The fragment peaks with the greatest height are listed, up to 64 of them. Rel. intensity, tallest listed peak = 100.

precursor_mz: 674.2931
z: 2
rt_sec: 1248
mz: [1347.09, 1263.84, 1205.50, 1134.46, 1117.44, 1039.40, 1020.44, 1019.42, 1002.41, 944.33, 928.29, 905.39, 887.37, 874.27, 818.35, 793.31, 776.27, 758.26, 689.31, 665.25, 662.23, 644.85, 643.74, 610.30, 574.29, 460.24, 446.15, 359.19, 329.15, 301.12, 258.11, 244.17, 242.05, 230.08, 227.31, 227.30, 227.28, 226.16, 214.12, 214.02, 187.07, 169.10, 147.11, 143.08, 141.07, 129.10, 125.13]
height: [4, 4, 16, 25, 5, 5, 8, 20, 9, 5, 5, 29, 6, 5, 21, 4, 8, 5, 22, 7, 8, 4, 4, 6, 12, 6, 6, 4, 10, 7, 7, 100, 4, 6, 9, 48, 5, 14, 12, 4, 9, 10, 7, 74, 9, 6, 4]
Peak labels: y(1) +K = 147.11 | y(2) +P = 244.17 | y(3) +D = 359.19 | y(4) +T = 460.24 | y(5) +N = 574.29 | y(6) +D = 689.31 | y(7) +E = 818.35 | y(8) +S = 905.39 | y(9) +N = 1019.42 | y(10) +D = 1134.46 | y(11) +A = 1205.50 | b(2) +AA = 143.08 | b(3) +A = 214.12 | b(4) +D = 329.15 | y(1)-H2O = 129.10 | y(2)-H2O = 226.16 | y(8)-H2O = 887.37 | y(9)-NH3 = 1002.41 | y(10)-NH3 = 1117.44 | int. AD = 187.07 | int. DN = 230.08 | int. AAD = 258.11 | int. ADN = 301.12 | int. DNSE = 446.15
Proposed sequence: AAADNSEDNTDPK (very likely, 90%)
Mods: none; Theoretical neutral mass: 1346.5586 Da; Matched intensity: 71%; Bonds covered: 11 of 12; Protein match: Oxysterol-binding protein-related protein 3B (ORP3B, Q9SR33); Position in protein: 432-444; Species: Arabidopsis thaliana; Precursor neutral mass: 1346.572 Da; Residues whose order the peaks leave open: none

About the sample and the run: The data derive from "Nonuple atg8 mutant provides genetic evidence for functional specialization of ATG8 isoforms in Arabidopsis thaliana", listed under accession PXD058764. The specimen is from Arabidopsis thaliana. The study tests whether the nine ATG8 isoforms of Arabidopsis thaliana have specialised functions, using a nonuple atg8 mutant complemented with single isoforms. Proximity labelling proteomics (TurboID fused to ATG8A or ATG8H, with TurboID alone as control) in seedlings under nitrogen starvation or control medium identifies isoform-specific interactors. Sample details: strain: Col-0; material: seedlings, 7-day-old; extract: streptavidin pull-down of biotinylated proteins, on-bead trypsin digest. The digestion used trypsin. Spectra were acquired by HCD fragmentation; the instrument was Orbitrap Exploris 480.